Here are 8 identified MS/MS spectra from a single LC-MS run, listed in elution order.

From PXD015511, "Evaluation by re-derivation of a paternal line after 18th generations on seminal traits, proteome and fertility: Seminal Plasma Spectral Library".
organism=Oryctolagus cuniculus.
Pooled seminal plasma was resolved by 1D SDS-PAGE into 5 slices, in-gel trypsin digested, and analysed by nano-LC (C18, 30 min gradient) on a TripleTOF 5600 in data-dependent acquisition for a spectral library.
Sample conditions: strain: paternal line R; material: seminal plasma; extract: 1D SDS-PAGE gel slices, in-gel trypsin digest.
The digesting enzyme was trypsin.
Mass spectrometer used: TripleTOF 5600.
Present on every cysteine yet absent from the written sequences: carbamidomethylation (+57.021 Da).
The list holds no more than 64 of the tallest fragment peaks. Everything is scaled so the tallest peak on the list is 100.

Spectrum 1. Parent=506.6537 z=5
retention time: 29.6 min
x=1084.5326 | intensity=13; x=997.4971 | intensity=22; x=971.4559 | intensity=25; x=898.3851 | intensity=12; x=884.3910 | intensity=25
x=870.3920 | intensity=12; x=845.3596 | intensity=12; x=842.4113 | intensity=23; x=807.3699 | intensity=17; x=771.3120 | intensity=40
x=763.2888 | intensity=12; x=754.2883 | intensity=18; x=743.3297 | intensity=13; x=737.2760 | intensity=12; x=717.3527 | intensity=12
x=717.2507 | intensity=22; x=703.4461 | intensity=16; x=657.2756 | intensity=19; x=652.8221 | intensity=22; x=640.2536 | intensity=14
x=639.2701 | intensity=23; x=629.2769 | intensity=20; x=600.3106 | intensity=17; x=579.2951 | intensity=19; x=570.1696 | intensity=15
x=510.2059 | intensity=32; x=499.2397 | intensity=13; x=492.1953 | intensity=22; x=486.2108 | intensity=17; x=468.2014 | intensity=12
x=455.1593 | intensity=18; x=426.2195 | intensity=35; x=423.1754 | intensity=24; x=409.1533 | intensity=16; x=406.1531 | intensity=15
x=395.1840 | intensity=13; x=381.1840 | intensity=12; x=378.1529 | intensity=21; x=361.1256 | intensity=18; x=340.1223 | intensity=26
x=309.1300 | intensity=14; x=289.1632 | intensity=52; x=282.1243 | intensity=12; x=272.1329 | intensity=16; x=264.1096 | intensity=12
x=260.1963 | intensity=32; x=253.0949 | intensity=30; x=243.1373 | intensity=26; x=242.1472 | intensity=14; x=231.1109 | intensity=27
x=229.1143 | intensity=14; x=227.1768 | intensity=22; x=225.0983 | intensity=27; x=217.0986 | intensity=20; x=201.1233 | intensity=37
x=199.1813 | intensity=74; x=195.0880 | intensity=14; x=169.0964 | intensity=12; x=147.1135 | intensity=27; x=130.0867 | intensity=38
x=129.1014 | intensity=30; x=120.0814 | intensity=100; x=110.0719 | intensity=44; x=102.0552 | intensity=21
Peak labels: y1 +K at 147.1135 | y2 +L at 260.1963 | y6 at 703.4461 | y10++ at 579.2951 | y11++ +F at 652.8221 | y12++ +E at 717.3527 | b2 +II at 227.1768 | b9 at 997.4971 | b9++ at 499.2397 | y1-H2O at 129.1014 | y1-NH3 at 130.0867 | a2 at 199.1813 | int. NGH at 309.1300 | int. NNGH at 423.1754 | int. HSFN at 486.2108 | E immonium at 102.0552 | H immonium at 110.0719 | F immonium at 120.0814
Match: IINNGHSFNVEFDDSHDKTVLK
Probability correct: 0.90
Also possible: none in contention

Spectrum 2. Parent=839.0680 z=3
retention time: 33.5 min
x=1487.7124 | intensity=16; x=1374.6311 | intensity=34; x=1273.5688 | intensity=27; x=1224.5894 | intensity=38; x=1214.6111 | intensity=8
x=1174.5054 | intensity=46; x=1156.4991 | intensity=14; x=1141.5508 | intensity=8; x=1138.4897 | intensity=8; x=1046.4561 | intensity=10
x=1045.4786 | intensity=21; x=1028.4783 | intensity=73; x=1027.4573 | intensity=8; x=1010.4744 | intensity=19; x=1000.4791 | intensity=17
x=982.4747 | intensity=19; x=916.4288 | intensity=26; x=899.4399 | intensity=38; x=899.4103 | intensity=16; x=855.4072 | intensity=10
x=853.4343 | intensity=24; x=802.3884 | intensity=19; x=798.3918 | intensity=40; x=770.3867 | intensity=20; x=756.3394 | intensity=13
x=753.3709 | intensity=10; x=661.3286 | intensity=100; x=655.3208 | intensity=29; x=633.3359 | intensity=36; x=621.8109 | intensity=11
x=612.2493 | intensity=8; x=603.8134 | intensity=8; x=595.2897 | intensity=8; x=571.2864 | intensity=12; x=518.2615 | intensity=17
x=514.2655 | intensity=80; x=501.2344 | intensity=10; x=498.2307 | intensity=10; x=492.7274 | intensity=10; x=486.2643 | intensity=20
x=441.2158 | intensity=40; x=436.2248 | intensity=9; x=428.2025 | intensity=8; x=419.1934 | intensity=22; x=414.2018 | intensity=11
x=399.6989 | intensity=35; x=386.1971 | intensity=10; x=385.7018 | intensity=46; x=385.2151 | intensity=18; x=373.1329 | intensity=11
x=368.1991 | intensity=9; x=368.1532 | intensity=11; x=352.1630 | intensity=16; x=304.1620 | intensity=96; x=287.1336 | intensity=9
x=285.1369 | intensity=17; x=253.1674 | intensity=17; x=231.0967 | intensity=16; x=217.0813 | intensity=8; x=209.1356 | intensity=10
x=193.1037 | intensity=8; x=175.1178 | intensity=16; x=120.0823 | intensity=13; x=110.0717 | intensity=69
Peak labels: y1 +R at 175.1178 | y2 +E at 304.1620 | y3 +D at 419.1934 | y4 +V at 518.2615 | y5 +H at 655.3208 | y6 +F at 802.3884 | y7 +N at 916.4288 | y8 +E at 1045.4786 | y9 +E at 1174.5054 | y10 +V at 1273.5688 | y11 +T at 1374.6311 | y12 +L at 1487.7124 | b3 +LRD at 385.2151 | b4 +E at 514.2655 | b5 +F at 661.3286 | b6 +H at 798.3918 | b6++ at 399.6989 | b7 +T at 899.4399 | b8 +E at 1028.4783 | b9 +L at 1141.5508 | b9++ at 571.2864 | b10++ +T at 621.8109 | y2-NH3 at 287.1336 | y4-NH3 at 501.2344 | y7-NH3 at 899.4103 | y8-H2O at 1027.4573 | y9-H2O at 1156.4991 | b2-NH3 at 253.1674 | b3-NH3 at 368.1991 | b7-H2O++ at 441.2158 | b8-H2O at 1010.4744 | b10-H2O at 1224.5894 | a4 at 486.2643 | a5 at 633.3359 | int. TE at 231.0967 | int. FH at 285.1369 | int. HVD at 352.1630 | int. EEN at 373.1329 | H immonium at 110.0717 | F immonium at 120.0823
Match: LRDEFHTELTVEENFHVDER
Probability correct: 0.99
Also possible: none in contention

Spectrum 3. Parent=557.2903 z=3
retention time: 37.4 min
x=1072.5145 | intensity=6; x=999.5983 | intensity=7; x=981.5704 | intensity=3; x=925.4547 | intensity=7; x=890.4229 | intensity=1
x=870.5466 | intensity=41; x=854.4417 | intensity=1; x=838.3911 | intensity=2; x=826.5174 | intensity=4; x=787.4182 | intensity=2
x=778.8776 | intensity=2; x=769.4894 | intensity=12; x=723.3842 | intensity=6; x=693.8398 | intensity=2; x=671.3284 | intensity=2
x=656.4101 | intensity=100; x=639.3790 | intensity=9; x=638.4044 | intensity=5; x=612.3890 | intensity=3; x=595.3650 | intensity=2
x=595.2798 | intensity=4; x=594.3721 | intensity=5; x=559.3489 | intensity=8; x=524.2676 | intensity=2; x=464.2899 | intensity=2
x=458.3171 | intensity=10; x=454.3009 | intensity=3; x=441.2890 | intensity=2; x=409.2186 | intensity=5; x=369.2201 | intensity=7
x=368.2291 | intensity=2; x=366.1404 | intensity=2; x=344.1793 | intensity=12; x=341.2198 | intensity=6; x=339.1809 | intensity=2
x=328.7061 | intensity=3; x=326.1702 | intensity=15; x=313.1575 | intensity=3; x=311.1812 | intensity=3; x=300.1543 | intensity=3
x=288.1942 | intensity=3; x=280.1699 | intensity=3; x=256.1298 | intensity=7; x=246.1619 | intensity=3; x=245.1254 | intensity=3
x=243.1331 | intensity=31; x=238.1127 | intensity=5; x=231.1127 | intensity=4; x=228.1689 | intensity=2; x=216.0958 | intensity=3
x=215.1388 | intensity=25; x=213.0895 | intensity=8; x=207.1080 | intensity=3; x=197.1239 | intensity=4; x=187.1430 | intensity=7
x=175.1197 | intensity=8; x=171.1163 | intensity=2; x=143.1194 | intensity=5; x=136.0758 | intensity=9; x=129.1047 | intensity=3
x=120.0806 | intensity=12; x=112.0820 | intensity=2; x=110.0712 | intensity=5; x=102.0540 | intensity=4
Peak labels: y1 +R at 175.1197 | y3 +FS at 409.2186 | y5 +AD at 595.2798 | y6 +K at 723.3842 | y7 +D at 838.3911 | y8 +S at 925.4547 | y9 +F at 1072.5145 | y12++ +TNV at 693.8398 | y14++ +GI at 778.8776 | y2-NH3 at 245.1254 | a2 at 143.1194 | F immonium at 120.0806
Match: LGITNVFSDKADFSR
Probability correct: 0.90
Also possible: none in contention

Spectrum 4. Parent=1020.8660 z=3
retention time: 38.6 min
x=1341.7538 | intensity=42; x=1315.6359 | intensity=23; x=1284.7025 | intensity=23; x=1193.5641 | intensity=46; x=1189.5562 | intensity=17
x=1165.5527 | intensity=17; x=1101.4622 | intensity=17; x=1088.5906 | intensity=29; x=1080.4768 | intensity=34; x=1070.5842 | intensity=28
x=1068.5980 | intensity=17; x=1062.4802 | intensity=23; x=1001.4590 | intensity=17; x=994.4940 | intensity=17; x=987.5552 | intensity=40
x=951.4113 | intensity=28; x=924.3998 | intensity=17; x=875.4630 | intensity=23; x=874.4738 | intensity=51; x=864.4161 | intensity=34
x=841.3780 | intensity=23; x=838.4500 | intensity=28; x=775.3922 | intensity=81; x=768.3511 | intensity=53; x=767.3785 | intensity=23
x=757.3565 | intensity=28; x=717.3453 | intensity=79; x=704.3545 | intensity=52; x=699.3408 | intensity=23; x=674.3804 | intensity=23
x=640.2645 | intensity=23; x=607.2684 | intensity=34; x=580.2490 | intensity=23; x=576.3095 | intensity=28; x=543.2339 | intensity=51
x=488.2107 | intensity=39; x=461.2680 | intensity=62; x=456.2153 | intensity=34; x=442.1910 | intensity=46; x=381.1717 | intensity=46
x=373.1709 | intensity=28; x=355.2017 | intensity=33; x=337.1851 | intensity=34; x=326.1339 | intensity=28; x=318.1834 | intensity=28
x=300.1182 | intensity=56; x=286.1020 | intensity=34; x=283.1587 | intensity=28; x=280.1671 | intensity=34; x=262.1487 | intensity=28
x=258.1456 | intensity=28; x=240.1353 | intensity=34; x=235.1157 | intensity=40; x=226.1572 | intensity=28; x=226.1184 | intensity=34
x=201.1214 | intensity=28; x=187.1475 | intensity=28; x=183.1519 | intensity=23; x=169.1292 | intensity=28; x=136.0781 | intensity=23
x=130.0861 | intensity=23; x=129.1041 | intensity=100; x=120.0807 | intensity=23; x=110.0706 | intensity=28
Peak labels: y5 at 461.2680 | y6 +D at 576.3095 | y7 +Q at 704.3545 | y8 +A at 775.3922 | y9 +V at 874.4738 | y10 +I at 987.5552 | y11 +T at 1088.5906 | y13 +PV at 1284.7025 | y14 +G at 1341.7538 | b3 +GVT at 258.1456 | b7 at 717.3453 | b8 +F at 864.4161 | b10 +SE at 1080.4768 | b11 +L at 1193.5641 | b14++ +KPD at 767.3785 | y1-NH3 at 130.0861 | y11-H2O at 1070.5842 | b3-H2O at 240.1353 | b5-H2O at 442.1910 | b7-H2O at 699.3408 | b10-H2O at 1062.4802 | a2 at 129.1041 | int. KP at 226.1572 | int. PDS at 300.1182 | int. GPVT at 355.2017 | int. DKE at 373.1709 | F immonium at 120.0807
Match: GVTSDKEFSELKPDSVGPVTIVAQDGGSLK
Probability correct: 0.99
Also possible: none in contention

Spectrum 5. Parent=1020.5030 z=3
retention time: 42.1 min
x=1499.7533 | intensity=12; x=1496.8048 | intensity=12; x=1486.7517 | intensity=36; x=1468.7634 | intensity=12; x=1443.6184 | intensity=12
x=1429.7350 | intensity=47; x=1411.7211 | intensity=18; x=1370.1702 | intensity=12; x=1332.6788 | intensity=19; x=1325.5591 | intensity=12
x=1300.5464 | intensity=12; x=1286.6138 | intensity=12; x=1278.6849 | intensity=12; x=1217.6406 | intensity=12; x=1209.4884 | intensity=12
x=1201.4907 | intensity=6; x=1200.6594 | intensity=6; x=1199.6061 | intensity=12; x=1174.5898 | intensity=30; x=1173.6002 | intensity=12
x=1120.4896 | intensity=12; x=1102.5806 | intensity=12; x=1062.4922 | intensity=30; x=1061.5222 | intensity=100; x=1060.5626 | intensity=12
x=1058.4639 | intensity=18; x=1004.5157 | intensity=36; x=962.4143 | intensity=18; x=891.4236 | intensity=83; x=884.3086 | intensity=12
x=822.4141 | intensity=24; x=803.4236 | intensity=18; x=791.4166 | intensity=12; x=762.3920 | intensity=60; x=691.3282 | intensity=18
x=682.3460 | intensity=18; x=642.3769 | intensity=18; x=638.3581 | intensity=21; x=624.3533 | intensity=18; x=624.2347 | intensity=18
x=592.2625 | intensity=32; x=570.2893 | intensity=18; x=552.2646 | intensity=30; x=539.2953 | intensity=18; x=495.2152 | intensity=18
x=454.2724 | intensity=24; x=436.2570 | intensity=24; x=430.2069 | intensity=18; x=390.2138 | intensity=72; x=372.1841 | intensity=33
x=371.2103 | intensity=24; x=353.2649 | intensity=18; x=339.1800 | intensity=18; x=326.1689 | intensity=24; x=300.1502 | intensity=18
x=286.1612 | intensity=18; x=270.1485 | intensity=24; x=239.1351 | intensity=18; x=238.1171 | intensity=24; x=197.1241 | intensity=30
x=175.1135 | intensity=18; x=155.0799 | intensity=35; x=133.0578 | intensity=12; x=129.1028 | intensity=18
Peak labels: y4 at 390.2138 | y6 +SD at 592.2625 | y7 +V at 691.3282 | y9 +EA at 891.4236 | y10 +L at 1004.5157 | y11 +G at 1061.5222 | y12 +L at 1174.5898 | y14 +GT at 1332.6788 | y15 +P at 1429.7350 | y16 +G at 1486.7517 | y15-H2O at 1411.7211 | y16-H2O at 1468.7634 | y27-NH3++ at 1286.6138 | b29-H2O++ at 1370.1702
Match: GKVGEAGLLSVDCSEAGPGTLGLEAVSDSGAR
Probability correct: 0.90
Also possible: none in contention

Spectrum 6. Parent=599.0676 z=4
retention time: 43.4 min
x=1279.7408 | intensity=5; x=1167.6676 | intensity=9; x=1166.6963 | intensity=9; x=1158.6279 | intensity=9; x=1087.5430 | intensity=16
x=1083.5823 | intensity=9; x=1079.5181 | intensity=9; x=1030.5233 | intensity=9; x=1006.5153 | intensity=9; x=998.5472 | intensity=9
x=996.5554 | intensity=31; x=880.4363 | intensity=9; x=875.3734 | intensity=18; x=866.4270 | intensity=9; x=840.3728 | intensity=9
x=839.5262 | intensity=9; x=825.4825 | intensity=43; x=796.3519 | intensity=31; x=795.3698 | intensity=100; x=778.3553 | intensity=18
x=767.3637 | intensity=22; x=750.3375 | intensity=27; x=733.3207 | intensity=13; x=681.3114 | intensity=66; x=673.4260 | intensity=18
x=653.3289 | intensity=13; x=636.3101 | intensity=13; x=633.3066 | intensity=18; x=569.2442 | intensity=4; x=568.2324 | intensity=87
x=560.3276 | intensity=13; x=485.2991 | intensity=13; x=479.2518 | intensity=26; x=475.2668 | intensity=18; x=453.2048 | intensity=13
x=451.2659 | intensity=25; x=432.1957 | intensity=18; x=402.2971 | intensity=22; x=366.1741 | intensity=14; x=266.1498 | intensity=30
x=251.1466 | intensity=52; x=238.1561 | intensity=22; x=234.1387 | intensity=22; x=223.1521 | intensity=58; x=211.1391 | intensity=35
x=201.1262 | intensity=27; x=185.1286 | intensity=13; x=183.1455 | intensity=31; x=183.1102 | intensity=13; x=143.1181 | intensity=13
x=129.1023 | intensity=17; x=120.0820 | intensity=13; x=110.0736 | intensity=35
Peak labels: y2 +SK at 234.1387 | y5 +NVL at 560.3276 | y6 +L at 673.4260 | b2 +HL at 251.1466 | b3 +D at 366.1741 | b4 +S at 453.2048 | b5 +D at 568.2324 | b6 +L at 681.3114 | b7 +N at 795.3698 | y1-H2O at 129.1023 | y9-H2O at 1030.5233 | y10-H2O at 1087.5430 | b8-NH3 at 875.3734 | a2 at 223.1521 | a7 at 767.3637 | int. LA at 185.1286 | H immonium at 110.0736
Match: HLDSDLNPLLAVGNCTLNVLSK
Probability correct: 0.90
Also possible: none in contention

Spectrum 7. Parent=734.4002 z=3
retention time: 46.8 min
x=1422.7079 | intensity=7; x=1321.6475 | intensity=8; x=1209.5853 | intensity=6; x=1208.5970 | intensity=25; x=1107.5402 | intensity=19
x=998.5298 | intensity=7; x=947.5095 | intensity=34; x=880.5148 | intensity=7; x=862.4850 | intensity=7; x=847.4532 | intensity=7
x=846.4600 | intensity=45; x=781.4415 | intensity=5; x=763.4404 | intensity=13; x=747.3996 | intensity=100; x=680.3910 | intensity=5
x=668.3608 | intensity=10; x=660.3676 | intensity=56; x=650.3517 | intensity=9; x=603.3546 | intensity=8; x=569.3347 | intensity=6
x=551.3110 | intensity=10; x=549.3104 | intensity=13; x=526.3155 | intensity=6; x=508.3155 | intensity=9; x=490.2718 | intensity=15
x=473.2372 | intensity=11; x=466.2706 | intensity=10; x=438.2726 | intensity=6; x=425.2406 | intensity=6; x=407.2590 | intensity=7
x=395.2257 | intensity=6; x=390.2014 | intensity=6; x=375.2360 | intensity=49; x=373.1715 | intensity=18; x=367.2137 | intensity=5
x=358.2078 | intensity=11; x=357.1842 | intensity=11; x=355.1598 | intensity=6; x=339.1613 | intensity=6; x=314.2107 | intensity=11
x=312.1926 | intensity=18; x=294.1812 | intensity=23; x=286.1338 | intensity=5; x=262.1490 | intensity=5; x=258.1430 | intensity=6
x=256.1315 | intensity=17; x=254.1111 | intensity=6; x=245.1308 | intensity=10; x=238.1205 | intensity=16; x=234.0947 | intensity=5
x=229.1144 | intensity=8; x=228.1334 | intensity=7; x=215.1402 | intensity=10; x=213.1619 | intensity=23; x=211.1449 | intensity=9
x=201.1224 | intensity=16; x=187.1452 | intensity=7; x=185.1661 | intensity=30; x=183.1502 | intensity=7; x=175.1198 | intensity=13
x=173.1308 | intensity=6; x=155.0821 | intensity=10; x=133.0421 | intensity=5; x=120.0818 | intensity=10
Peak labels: y1 +R at 175.1198 | y2 +S at 262.1490 | y3 +L at 375.2360 | y4 +D at 490.2718 | y5 +I at 603.3546 | y6 +G at 660.3676 | y7 +S at 747.3996 | y8 +V at 846.4600 | y9 +T at 947.5095 | y10 +C at 1107.5402 | y11 +T at 1208.5970 | y13 +TL at 1422.7079 | b2 +LV at 213.1619 | b3 +T at 314.2107 | b6 +PGT at 569.3347 | b9 +PLT at 880.5148 | y3-NH3 at 358.2078 | y4-NH3 at 473.2372 | b6-H2O at 551.3110 | a2 at 185.1661 | int. PG at 155.0821 | int. VT-CO at 173.1308 | int. PL-CO at 183.1502 | int. LT-CO at 187.1452 | int. VT at 201.1224 | int. PL at 211.1449 | int. LT at 215.1402 | int. TPG-H2O at 238.1205 | int. TPG at 256.1315 | int. SGI at 258.1430 | int. TPL-H2O at 294.1812 | int. TPL at 312.1926 | int. SGID at 373.1715 | int. PGTPL at 466.2706 | C(cam) immonium at 133.0421
Match: LVTPGTPLTLTCTVSGIDLSR
Probability correct: 0.99
Also possible: none in contention

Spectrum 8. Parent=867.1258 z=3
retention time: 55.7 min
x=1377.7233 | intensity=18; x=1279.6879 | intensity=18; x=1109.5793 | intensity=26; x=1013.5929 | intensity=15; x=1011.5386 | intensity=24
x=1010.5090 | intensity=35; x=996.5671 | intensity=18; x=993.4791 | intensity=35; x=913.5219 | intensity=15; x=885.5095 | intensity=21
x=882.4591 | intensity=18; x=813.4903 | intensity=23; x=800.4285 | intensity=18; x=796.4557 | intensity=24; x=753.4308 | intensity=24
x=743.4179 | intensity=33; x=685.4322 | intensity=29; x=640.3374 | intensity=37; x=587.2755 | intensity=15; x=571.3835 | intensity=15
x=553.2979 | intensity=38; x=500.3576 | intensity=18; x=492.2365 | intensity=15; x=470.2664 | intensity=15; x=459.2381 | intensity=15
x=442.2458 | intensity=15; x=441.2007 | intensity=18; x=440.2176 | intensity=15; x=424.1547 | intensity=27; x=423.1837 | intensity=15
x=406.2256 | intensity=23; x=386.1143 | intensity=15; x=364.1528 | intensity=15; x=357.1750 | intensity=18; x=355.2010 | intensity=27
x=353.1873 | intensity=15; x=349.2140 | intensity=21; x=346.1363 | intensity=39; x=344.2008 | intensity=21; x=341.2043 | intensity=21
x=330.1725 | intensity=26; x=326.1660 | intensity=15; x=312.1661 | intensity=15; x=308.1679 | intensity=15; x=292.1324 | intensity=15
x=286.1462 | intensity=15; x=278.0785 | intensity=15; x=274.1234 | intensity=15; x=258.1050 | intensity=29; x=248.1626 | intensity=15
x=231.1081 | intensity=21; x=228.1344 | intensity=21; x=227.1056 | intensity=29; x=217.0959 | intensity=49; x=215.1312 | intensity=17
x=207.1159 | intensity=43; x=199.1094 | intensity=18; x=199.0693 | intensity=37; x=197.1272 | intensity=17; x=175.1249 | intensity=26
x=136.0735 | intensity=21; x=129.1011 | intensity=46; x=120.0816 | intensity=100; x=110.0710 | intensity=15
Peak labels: y2 +TK at 248.1626 | y3 +T at 349.2140 | y4 +G at 406.2256 | y5 +F at 553.2979 | y6 +S at 640.3374 | y8 +EI at 882.4591 | y9 +Q at 1010.5090 | y10 +V at 1109.5793 | y12 +GL at 1279.6879 | y19++ at 1011.5386 | b3 +FSE at 364.1528 | b13 at 1377.7233 | y1-H2O at 129.1011 | y9-NH3 at 993.4791 | b2-H2O at 217.0959 | b3-H2O at 346.1363 | a2 at 207.1159 | int. PEK at 355.2010 | int. VQE at 357.1750 | F immonium at 120.0816
Match: FSELTPEKLGFAGLVQEISFGTTK
Probability correct: 0.99
Also possible: none in contention